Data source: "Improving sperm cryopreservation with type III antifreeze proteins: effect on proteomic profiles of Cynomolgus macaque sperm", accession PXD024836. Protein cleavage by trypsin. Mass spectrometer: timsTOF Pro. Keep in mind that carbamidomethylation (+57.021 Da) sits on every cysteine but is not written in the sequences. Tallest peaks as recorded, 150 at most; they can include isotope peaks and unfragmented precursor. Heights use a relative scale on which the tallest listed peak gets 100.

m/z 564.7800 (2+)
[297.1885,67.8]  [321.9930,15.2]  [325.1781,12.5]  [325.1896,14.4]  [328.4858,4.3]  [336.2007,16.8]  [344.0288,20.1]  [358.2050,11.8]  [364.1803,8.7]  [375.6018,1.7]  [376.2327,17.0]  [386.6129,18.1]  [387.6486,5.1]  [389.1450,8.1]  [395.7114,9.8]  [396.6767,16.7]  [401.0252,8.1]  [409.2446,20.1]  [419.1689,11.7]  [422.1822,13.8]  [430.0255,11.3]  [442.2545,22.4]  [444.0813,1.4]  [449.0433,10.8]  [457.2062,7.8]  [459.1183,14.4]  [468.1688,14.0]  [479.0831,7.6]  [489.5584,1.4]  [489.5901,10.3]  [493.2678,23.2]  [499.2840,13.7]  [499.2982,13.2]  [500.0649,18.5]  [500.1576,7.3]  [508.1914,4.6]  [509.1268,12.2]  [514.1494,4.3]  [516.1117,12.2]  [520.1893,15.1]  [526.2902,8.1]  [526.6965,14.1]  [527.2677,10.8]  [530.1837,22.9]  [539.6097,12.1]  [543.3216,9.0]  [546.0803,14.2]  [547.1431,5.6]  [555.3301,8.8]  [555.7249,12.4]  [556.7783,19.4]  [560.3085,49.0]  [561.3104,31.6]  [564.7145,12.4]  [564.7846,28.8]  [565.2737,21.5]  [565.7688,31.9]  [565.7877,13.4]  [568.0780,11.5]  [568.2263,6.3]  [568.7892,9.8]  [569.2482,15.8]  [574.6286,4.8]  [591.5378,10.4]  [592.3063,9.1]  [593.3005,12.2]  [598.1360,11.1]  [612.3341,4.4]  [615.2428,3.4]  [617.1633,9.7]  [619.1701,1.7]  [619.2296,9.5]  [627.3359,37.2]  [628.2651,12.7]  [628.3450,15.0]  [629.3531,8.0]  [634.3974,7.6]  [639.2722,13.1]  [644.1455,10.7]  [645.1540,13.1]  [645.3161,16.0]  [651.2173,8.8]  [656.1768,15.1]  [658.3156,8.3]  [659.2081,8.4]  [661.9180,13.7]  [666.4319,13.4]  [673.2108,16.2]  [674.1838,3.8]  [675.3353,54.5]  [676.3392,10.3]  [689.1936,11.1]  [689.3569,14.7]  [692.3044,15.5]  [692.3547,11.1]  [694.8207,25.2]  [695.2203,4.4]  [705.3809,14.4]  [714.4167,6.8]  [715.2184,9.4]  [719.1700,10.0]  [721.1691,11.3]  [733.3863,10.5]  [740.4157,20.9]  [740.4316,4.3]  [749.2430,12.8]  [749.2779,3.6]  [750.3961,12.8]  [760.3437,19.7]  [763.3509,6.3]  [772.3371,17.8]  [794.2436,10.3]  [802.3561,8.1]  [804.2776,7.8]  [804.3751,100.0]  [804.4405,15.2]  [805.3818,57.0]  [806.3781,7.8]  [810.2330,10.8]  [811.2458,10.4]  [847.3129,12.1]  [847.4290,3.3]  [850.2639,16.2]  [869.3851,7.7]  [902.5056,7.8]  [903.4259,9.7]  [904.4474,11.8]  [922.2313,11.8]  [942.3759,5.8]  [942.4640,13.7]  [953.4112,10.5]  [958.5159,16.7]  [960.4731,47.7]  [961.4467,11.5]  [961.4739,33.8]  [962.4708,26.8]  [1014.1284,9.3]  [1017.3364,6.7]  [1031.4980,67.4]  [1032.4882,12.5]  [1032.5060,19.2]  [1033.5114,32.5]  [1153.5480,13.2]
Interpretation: PAGVEDGQTVR, 0.99
Monoisotopic mass: 1127.5571 Da
Backbone bonds with an ion: 5 of 10
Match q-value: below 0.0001
Precursor neutral mass: 1127.545 Da
Specificity: one end was not made by the enzyme
Fragment assignments: y(5) = 560.3085 | y(6) = 675.3353 | y(7) = 804.3751 | y(9) = 960.4731 | y(10) = 1031.4980 | b(6) = 569.2482 | y(3)-17 = 358.2050 | y(6)-17 = 658.3156 | y(9)-18 = 942.4640 | y(5) M+1 = 561.3104 | y(6) M+1 = 676.3392 | y(7) M+1 = 805.3818 | y(7) M+2 = 806.3781 | y(9) M+1 = 961.4739 | y(9) M+2 = 962.4708 | y(10) M+1 = 1032.5060